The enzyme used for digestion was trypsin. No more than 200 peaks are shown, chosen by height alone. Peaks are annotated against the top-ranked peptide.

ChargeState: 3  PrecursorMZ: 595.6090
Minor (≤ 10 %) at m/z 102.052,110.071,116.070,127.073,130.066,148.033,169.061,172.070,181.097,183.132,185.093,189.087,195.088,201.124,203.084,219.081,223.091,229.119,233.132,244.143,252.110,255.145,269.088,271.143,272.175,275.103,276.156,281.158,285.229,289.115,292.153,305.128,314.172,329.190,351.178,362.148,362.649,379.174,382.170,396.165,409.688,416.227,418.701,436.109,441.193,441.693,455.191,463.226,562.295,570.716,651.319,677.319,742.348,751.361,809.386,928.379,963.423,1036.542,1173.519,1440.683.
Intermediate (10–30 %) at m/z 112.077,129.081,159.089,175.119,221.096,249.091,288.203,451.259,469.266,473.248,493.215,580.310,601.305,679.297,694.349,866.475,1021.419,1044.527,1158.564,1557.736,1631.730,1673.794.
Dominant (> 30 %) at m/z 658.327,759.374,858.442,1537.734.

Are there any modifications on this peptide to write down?
The answer is yes: oxidation on M1.

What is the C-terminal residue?
Arginine, R.

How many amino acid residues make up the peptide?
Residues: 17.

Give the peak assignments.
H immonium 110.071, W immonium 159.089, y1 175.119, b2-CH4SO 185.093, internal GH 195.088, internal VT 201.124, a2 221.096, b2 249.091, internal HN 252.110, y2-NH3 255.145, y2 272.175, y6-H2O++ 292.153, b6-H2O++ 305.128, y3 329.190, b7-H2O++ 362.148, internal PSGH 379.174, internal SGHN 396.165, y4 416.227, b8-H2O++ 455.191, y5 473.248, internal PSGHN 493.215, y6 601.305, y7 658.327, internal PSGHNW 679.297, y8-NH3 742.348, y8 759.374, y9 858.442, y10 1044.527, y11 1158.564

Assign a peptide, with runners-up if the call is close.
M(ox)TPSGHNWVTGQGSGPR (confident, 99%)

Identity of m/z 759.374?
At m/z 759.374: y8, corresponding to the last 8 residues (TGQGSGPR), charge 1+.

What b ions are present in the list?
b2.

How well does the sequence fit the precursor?
By calculation the m/z is 595.6093, which means an error of -0.5 ppm.

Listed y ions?
y1, y2, y3, y4, y5, y6, y7, y8, y9, y10 and y11.